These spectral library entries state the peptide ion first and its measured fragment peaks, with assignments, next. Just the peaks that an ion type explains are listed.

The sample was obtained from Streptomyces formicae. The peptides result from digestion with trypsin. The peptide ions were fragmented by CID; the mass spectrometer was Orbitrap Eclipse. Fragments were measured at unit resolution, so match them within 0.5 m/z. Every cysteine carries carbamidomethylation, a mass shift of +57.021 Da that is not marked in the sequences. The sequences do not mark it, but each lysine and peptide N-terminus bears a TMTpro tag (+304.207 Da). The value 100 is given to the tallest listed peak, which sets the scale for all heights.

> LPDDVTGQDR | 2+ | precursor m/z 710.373
390.3 = 17% a1
418.3 = 59% b1 or y3
475.2 = 4% y4
576.3 = 4% y5
630.4 = 26% b3
675.3 = 49% y6
676.2 = 6% y6 isotope
701.3 = 12% precursor-H2O 2+
745.4 = 45% b4
790.4 = 31% y7
844.5 = 6% b5
945.5 = 7% b6
985.4 = 3% y9-NH3
1002.4 = 100% y9
1003.4 = 14% y9 isotope
1130.5 = 3% b8
1245.6 = 20% b9
Match confidence: 99%

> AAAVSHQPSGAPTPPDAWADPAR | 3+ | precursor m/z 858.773
343.2 = 24% y3
412.3 = 7% b6-H2O 2+
485.3 = 100% b7 2+
518.3 = 16% b3
548.2 = 8% y10 2+
605.8 = 17% b10 2+
617.4 = 20% b4
641.3 = 82% b11 2+
686.3 = 10% b5-H2O or y20 3+
704.4 = 29% b5
705.4 = 12% b5 isotope
731.3 = 8% b13-H2O 2+
740.4 = 10% b13 2+
786.4 = 19% y7
803.3 = 29% y16 2+
829.1 = 8% b15-NH3 2+
837.3 = 12% b15 2+
895.4 = 19% b16 2+
969.5 = 43% b7
970.5 = 28% b7 isotope
1024.0 = 8% b18 2+
1095.5 = 30% y10
1108.0 = 8% b20-NH3 2+ or b20-H2O 2+
1117.1 = 73% b20 2+
1281.7 = 9% b11
1293.6 = 80% y12
1605.7 = 41% y16
Match confidence: 99%

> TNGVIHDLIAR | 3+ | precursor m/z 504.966
175.1 = 7% y1
289.1 = 7% b3 2+
359.2 = 12% y3
362.7 = 88% y6 2+
419.2 = 35% y7 2+
463.8 = 31% b6 2+
472.3 = 42% y4
473.3 = 13% y4 isotope
499.3 = 22% precursor-H2O 3+
520.3 = 9% b2
521.2 = 19% b7 2+
577.3 = 52% b3
587.4 = 68% y5
634.3 = 7% b9 2+
670.3 = 19% b10 2+
676.4 = 100% b4
677.4 = 58% b4 isotope
724.5 = 70% y6
789.5 = 59% b5
837.5 = 22% y7
Match confidence: 99%

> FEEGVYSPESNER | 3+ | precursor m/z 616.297
366.1 = 44% y6 2+
409.6 = 29% y7 2+
491.2 = 41% y8 2+
505.1 = 7% y4
515.2 = 62% b6 2+
558.9 = 100% b7 2+
607.3 = 26% b8 2+
634.2 = 12% y5
731.4 = 64% y6
732.3 = 24% y6 isotope
767.4 = 36% b4
818.4 = 43% y7
819.4 = 13% y7 isotope
866.4 = 73% b5
867.4 = 49% b5 isotope
981.3 = 33% y8
982.4 = 8% y8 isotope
1116.6 = 10% b7
Match confidence: 99%

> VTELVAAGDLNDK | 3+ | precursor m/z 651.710
397.2 = 5% y4 2+
450.3 = 4% b6-H2O 2+
451.3 = 43% y1
459.3 = 87% b6 2+
483.3 = 10% y6 2+
494.8 = 100% b7 2+
518.8 = 19% y7 2+
523.4 = 37% b8 2+
554.2 = 14% y8 2+
566.4 = 45% y2
567.4 = 4% y2 isotope
580.9 = 43% b9 2+
603.8 = 4% y9 2+
634.3 = 8% b3
637.3 = 64% b10 2+
662.4 = 4% y3-H2O
663.4 = 23% y3-NH3
680.4 = 94% y3
681.4 = 16% y3 isotope
747.4 = 19% b4
748.3 = 4% b4 isotope
752.2 = 12% b12 2+
776.4 = 8% y4-NH3
793.4 = 12% y4
846.5 = 48% b5
847.5 = 12% b5 isotope
891.5 = 6% y5-NH3
908.5 = 10% y5
909.6 = 4% y5 isotope
917.6 = 27% b6
918.6 = 8% b6 isotope
965.5 = 20% y6
988.6 = 21% b7
989.5 = 4% b7 isotope
1036.5 = 6% y7
1045.6 = 7% b8
1160.6 = 17% b9
1161.5 = 6% b9 isotope
Match confidence: 99%